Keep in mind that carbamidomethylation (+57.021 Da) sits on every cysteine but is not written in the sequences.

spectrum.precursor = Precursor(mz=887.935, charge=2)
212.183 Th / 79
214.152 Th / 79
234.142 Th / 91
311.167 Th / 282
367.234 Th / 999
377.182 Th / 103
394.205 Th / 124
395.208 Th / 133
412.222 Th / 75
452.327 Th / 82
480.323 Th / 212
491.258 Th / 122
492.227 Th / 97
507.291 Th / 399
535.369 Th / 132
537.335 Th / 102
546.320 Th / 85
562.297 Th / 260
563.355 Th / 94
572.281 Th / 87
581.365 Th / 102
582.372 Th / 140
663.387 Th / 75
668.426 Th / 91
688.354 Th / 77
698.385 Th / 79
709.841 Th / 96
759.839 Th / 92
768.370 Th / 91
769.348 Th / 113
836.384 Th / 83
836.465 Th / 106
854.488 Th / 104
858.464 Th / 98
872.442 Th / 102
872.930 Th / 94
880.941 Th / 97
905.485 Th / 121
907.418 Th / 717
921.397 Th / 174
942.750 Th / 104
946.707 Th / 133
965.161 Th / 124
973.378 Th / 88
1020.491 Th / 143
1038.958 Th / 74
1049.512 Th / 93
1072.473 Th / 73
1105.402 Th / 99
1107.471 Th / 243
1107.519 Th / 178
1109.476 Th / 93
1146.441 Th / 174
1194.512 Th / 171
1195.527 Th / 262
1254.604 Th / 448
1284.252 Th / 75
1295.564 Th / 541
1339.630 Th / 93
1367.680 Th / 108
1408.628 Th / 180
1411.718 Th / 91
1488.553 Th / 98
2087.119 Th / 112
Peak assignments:
- y_10, 1295.564
- y_11, 1408.628
- b_4, 367.234
- b_5, 480.323
First choice: GVPLLEWETEVEMDK (low, 60%)
Measured neutral mass: 1773.855 Da

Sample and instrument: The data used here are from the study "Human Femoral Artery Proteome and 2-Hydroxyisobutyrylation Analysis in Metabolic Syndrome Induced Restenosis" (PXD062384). The sample was taken from Homo sapiens. The peptides result from digestion with trypsin. These spectra were measured on timsTOF Pro. Fragment peaks have been charge-reduced to 1+ wherever their charge could be determined.